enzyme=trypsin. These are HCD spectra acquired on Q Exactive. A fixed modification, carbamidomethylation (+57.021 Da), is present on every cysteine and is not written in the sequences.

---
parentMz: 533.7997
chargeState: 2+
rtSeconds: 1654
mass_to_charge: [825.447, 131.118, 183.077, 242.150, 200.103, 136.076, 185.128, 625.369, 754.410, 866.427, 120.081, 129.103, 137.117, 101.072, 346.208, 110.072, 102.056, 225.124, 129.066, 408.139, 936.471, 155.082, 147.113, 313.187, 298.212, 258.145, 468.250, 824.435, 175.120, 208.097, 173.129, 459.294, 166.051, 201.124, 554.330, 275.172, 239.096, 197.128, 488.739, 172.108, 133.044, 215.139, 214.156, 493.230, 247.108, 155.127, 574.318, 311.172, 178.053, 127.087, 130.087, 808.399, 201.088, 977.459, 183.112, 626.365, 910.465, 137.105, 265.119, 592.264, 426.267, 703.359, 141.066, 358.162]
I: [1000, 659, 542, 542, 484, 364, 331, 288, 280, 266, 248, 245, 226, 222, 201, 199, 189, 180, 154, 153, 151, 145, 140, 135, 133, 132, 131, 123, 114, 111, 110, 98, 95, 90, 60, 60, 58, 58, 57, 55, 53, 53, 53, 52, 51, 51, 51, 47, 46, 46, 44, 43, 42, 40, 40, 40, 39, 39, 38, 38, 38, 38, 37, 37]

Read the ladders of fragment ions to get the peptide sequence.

The neutral mass calculated from the precursor m/z 533.7997 and charge 2+ is 1065.585 Da.

y-ion series, C-terminus onward, starting at 19.018 (water plus a proton):
y1 185.128: +166.110 = R(+10.01)
y2 298.212: +113.084 = L/I
y3 426.267: +128.055 = Q
y4 554.330: +128.063 = Q
y5 625.369: +71.039 = A
y6 754.410: +129.041 = E
y7 825.447: +71.037 = A
From: last y ion; to: whole peptide (MH+); difference: 241.15 = a gap (could be L/I + Q, in either order)

For the b series, read from the N-terminus and start from a proton (1.007):
b2 242.150: +241.143 = a gap (could be L/I + Q, in either order)
b3 313.187: +71.037 = A

Combined: <gap 241.143>AEAQQLR[+10.0083]. These steps give only the mass of each gap. Leu and Ile weigh the same, so both are written L.

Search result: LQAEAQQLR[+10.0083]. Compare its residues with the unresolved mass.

241.143 Da is LQ, whose residues add up to 241.143.
Peptide mass: 1065.581 Da (calculated).

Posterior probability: 99%
Explained peaks:
  825.447 y7
  242.150 b2
  185.128 y1
  625.369 y5
  754.410 y6
  101.072 Q immonium
  102.056 E immonium
  225.124 b2-NH3
  936.471 y8-NH3
  313.187 b3
  298.212 y2
  468.250 y8-H2O^2
  554.330 y4
  214.156 a2
  426.267 y3